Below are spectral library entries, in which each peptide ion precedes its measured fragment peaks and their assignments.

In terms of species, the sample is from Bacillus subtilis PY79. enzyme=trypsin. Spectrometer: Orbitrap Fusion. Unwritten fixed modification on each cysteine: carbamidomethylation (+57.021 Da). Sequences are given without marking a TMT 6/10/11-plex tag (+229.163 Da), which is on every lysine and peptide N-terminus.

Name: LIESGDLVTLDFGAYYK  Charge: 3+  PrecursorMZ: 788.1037
110.072	63	?
120.081	117	immonium F
136.076	165	immonium Y
175.119	46	?
187.145	77	int(TL-CO)
201.124	50	int(VT)
215.140	57	int(TL)
230.171	276	whole tag
245.078	60	?
248.181	58	?
259.266	611	?
262.152	92	?
263.071	33	?
315.260	42	a1
330.167	86	int(IES)
343.255	111	b1
376.277	277	y1
456.340	79	b2
465.761	32	?
490.325	46	?
539.341	328	y2
579.837	48	?
585.383	138	b3
619.368	217	?
672.415	35	b4
702.405	258	y3
729.439	33	b5
732.452	136	?
773.441	94	y4
830.462	249	y5
844.464	999	b6
929.552	47	a7
957.547	527	b7
977.532	75	y6
1056.616	237	b8
1092.560	88	y7
1139.651	156	b9-H2O
1157.662	42	b9
2904.989	45	?
2912.499	121	?
Match confidence: 99%

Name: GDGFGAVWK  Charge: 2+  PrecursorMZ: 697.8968
176.160	31	?
188.160	41	?
230.171	264	whole tag
248.181	26	?
259.197	23	a1
259.266	999	?
287.192	62	b1
305.203	118	?
317.176	28	?
330.235	82	?
376.277	154	y1
402.220	540	b2
459.242	30	b3
490.320	38	?
562.357	216	y2
578.315	32	a4
606.310	26	b4
661.425	74	y3
663.332	66	b5
700.457	57	?
706.374	67	a6
732.463	30	y4
734.369	184	b6
774.401	26	?
789.484	53	y5
804.411	29	?
805.441	58	a7
822.422	69	?
833.438	115	b7
835.443	36	?
887.484	23	?
935.501	24	?
936.546	24	y6
993.574	313	y7
1019.519	36	b8
1108.601	44	y8
1165.623	34	?
1219.641	36	?
1236.655	244	?
1394.787	373	p
Match confidence: 99%

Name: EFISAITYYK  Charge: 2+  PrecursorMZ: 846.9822
110.072	72	?
120.081	30	immonium F
136.076	36	immonium Y
176.160	39	?
188.160	52	?
230.171	323	whole tag
248.181	128	?
259.272	999	?
315.260	18	?
331.219	74	a1
359.214	157	b1
376.277	124	y1
478.287	56	a2
501.324	21	?
506.283	151	b2
539.341	77	y2
591.372	45	a3
616.352	56	?
619.367	84	b3
688.388	33	b4-H2O
702.405	53	y3
706.399	123	b4
748.388	19	?
749.442	29	a5
759.424	43	b5-H2O
776.383	60	?
777.436	128	b5
803.452	104	y4
861.470	21	?
889.466	26	?
890.519	69	b6
916.535	32	y5
960.505	44	?
973.556	45	b7-H2O
987.572	21	y6
991.567	43	b7
1074.604	63	y7
1534.839	19	?
1535.833	36	?
1692.967	90	p
Match confidence: 99%

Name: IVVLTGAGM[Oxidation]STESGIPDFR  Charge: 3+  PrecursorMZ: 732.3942
110.071	145	?
120.081	90	immonium F
136.076	63	?
175.119	84	y1
230.170	383	whole tag
248.181	327	?
259.267	999	?
305.161	64	y2-NH3
315.260	96	a1
322.188	708	y2
343.255	195	b1
376.277	196	?
414.292	107	?
442.324	253	b2
475.346	55	?
517.242	110	y4-NH3
534.268	235	y4
541.392	393	b3
543.335	176	?
576.357	64	?
654.477	281	b4
672.380	141	?
675.389	68	?
704.374	103	y6
737.515	162	b5-H2O
755.525	133	b5
791.407	172	y7
794.536	337	b6-H2O
800.437	67	?
812.547	239	b6
857.459	125	?
883.584	198	b7
920.450	121	y8
922.596	61	b8-H2O
940.605	300	b8
1021.499	70	y9
1108.531	98	y10
1326.819	74	?
1425.887	81	?
1966.177	73	?
Match confidence: 99%

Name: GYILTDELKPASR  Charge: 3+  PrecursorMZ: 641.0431
110.071	119	?
120.081	50	?
136.076	56	immonium Y
175.119	54	y1
176.160	35	?
188.160	33	?
230.170	286	whole tag
248.181	213	?
259.267	999	?
376.276	106	?
413.215	30	y4-NH3
422.261	32	a2
430.242	77	y4
450.256	77	b2
563.340	112	b3
676.425	56	b4
830.514	38	?
871.497	32	?
892.496	120	b6
900.586	51	y6
945.579	32	?
988.621	42	?
1016.624	45	?
1021.543	61	b7
1029.625	159	y7
1044.660	35	?
1115.682	41	?
1123.646	38	?
1144.655	31	y8
1145.696	34	?
1245.702	61	y9
1358.786	73	y10
1463.888	44	a9
1491.885	79	b9
1605.862	43	?
1691.960	38	?
1745.977	74	?
1762.991	297	?
1903.106	34	?
1921.141	643	?
Match confidence: 99%